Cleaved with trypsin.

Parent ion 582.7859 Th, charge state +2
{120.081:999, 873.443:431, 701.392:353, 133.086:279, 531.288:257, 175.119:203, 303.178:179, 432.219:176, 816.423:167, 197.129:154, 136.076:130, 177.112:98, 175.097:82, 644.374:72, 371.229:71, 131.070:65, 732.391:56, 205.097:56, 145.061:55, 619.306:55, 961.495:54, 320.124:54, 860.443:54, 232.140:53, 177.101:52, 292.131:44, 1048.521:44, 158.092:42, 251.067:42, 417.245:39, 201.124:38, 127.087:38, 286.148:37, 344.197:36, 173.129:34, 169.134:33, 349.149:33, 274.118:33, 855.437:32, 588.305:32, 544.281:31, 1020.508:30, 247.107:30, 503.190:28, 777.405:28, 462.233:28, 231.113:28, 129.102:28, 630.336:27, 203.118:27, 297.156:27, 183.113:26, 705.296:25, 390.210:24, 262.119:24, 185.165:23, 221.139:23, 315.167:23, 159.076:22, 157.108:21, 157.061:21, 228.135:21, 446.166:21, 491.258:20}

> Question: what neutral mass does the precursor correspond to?
Neutral mass = 2 × (m/z − 1.00728) = 1163.557 Da.

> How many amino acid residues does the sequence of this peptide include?
It has 12 residues.

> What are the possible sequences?
SGFGDGLVEAGR
Certainty: 99%

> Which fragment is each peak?
mz,ion
175.12,y1 +R
232.14,y2 +G
303.18,y3 +A
432.22,y4 +E
531.29,y5 +V
644.37,y6 +L
701.39,y7 +G
816.42,y8 +D
873.44,y9 +G
1020.51,y10 +F
145.06,b2 +SG
292.13,b3 +F
349.15,b4 +G
157.11,y1-H2O
158.09,y1-NH3
286.15,y3-NH3
855.44,y9-H2O
274.12,b3-H2O
446.17,b5-H2O
503.19,b6-H2O
177.10,GF-CO internal
205.10,GF internal
262.12,GFG internal
320.12,FGD internal
120.08,imm F

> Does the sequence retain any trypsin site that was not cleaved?
No missed cleavages.

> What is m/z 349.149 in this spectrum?
The m/z 349.149 peak is b4, meaning the first 4 residues (SGFG), charge 1+.